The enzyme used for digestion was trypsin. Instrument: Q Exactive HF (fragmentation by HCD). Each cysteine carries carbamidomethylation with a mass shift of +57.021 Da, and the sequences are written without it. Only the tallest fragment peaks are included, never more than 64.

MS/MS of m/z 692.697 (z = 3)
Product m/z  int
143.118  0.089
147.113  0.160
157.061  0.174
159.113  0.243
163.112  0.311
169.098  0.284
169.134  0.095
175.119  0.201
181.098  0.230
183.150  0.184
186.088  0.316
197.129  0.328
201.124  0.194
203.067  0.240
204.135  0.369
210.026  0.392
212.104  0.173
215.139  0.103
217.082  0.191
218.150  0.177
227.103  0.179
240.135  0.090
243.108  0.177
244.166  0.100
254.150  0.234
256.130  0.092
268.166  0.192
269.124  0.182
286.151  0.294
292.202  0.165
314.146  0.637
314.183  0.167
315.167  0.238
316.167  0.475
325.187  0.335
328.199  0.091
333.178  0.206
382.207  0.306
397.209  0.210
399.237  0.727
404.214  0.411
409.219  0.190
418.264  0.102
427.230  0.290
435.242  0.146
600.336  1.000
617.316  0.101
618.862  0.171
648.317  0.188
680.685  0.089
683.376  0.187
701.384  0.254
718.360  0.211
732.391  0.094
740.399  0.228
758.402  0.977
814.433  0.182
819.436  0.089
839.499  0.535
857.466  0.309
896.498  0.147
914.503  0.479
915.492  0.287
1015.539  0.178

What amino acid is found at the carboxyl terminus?
Residue: lysine (K).

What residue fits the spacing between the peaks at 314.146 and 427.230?
Spacing 113.084 -> leucine or isoleucine (L/I), residue mass 113.084.

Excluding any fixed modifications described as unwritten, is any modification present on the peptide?
Modifications to report: none.

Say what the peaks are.
- y1+ +K, 147.113
- y2+ +G, 204.135
- y3+ +E, 333.178
- y4+ +A, 404.214
- y6+ +PV, 600.336
- y7+ +T, 701.384
- y8+ +G, 758.402
- y9+ +V, 857.466
- y10+ +G, 914.503
- y11+ +T, 1015.539
- b3+ +AGG, 186.088
- b5+ +AG, 314.146
- b6+ +I, 427.230
- y3-H2O+, 315.167
- y7-H2O+, 683.376
- y8-H2O+, 740.399
- b6-H2O+, 409.219
- a5+, 286.151
- a6+, 399.237
- internal PA, 169.098
- internal PV-CO, 169.134
- internal PV, 197.129
- internal GGAG, 243.108
- internal GTP, 256.130
- internal GIP, 268.166
- internal PAF, 316.167
- internal PVAE, 397.209

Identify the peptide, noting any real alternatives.
1) AGGAGIPAFFTATGVGTPVAEGK (very high)

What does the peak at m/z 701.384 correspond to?
The signal at m/z 701.384 corresponds to y7+, namely the last 7 residues (TPVAEGK), charge 1+.

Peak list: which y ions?
y1, y2, y3, y4, y6, y7, y8, y9, y10 and y11.

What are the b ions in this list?
b3, b5 and b6.

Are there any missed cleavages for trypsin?
None present.